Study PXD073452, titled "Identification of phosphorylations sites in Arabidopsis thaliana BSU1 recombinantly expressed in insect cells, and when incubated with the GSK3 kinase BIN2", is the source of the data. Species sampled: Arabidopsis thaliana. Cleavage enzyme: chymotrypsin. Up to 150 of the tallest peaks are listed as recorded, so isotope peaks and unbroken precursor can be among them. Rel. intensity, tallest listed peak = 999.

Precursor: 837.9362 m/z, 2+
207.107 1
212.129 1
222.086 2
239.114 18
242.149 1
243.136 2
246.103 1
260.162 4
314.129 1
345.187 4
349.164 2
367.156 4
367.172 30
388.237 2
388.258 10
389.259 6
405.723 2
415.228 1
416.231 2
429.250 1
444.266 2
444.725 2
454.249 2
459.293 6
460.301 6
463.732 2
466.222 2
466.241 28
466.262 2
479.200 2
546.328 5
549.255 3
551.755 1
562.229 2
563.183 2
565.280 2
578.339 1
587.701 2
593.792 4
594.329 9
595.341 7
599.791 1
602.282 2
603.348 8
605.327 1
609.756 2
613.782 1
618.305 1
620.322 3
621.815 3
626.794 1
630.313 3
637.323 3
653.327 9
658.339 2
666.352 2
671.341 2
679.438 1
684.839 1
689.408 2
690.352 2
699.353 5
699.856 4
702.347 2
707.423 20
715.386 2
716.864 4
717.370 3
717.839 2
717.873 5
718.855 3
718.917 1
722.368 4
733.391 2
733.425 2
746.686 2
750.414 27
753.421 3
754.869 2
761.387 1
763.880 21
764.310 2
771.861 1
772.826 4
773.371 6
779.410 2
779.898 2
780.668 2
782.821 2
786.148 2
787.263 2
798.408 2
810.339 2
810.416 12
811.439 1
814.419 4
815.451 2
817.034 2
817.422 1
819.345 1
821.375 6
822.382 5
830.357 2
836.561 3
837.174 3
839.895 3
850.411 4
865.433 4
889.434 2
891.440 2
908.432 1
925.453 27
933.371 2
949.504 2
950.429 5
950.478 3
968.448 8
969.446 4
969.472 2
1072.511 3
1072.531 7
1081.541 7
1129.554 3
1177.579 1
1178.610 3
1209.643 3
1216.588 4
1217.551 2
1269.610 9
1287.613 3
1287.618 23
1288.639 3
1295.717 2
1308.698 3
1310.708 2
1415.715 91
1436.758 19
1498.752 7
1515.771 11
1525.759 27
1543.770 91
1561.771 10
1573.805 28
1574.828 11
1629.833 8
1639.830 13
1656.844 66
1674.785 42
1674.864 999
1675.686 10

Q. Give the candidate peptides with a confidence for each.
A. THQVKICDFGSAKQL
Match confidence: high, 99%

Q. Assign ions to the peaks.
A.
239.114	b2
242.149	y2-H2O
243.136	y2-NH3
260.162	y2
349.164	b3-H2O
367.172	b3
388.258	y3
389.259	y3 M+1
405.723	b7++
415.228	SAKQ internal
444.266	VKIC internal
459.293	y4
466.241	b4
479.200	ICDF internal
546.328	y5
565.280	b10++
594.329	b5
599.791	b11-H2O++
603.348	y6
605.327	y11++
689.408	b6-H2O
699.353	b13-H2O++
699.856	b13-H2O++ M+1
707.423	b6
733.391	y7-NH3
750.414	y7
763.880	b14-NH3++
810.416	b7
865.433	y8
908.432	b8-NH3
925.453	b8
950.429	y9-H2O
968.448	y9
969.446	y9 M+1
1072.531	b9
1081.541	y10
1129.554	b10
1209.643	y11
1216.588	b11
1269.610	b12-H2O
1287.618	b12
1308.698	y12
1415.715	b13
1436.758	y13
1515.771	a14
1525.759	b14-H2O
1543.770	b14
1573.805	y14
1674.864	parent

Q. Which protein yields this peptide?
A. Shaggy-related protein kinase eta (ASK7, Q39011), residues 177 to 191 (not unique: other genes encoding it, 3).

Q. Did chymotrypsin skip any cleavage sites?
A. 1 missed: after F9.